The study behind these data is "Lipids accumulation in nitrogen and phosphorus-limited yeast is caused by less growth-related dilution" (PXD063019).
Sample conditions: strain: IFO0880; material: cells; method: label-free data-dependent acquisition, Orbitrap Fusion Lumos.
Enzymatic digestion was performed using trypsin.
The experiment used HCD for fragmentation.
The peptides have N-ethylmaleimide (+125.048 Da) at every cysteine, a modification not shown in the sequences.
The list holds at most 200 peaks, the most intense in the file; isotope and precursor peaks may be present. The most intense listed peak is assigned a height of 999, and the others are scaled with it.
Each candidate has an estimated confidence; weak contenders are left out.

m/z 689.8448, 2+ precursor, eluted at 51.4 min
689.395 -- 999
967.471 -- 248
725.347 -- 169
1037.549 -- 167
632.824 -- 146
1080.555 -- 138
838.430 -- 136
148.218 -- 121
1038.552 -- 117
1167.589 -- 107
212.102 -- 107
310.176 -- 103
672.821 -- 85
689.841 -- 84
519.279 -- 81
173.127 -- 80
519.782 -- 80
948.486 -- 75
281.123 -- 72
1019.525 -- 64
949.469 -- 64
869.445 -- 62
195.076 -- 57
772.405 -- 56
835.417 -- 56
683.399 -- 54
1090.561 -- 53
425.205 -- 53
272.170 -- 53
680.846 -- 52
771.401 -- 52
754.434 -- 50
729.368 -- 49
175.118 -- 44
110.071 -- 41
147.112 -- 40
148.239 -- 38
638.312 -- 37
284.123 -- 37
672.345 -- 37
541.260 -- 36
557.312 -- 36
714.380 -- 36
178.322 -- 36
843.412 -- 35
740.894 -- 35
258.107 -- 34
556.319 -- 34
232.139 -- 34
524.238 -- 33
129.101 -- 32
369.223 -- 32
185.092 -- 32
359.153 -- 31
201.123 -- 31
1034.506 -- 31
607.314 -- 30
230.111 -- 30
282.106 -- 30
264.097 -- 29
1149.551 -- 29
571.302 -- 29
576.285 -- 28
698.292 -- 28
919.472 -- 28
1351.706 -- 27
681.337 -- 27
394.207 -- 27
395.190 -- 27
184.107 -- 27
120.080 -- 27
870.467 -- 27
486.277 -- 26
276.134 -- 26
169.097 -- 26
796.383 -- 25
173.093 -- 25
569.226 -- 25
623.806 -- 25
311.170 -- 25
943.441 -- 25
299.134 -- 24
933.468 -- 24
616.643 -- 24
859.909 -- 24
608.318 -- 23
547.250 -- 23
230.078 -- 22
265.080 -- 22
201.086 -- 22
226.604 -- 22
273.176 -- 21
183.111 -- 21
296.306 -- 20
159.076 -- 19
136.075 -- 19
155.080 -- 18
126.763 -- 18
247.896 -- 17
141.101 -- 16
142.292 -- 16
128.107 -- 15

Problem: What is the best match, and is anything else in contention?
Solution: NPSLEISNVDYK
Certainty: 99%

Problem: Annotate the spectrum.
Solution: 147.112 is y1; 310.176 is y2; 425.205 is y3; 638.312 is y5; 725.347 is y6; 838.430 is y7; 967.471 is y8; 1080.555 is y9; 1167.589 is y10; 632.824 is y11++; 212.102 is b2; 299.134 is b3; 541.260 is b5; 129.101 is y1-H2O; 949.469 is y8-H2O; 195.076 is b2-NH3; 281.123 is b3-H2O; 282.106 is b3-NH3; 394.207 is b4-H2O; 395.190 is b4-NH3; 524.238 is b5-NH3; 184.107 is a2; 680.846 is prec-H2O++; 681.337 is prec-NH3++; 689.841 is prec++; 136.075 is imm Y

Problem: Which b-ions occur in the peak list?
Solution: b2, b3 and b5.

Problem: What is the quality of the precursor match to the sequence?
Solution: The m/z should be 689.8461 in theory, so the error is -1.9 ppm.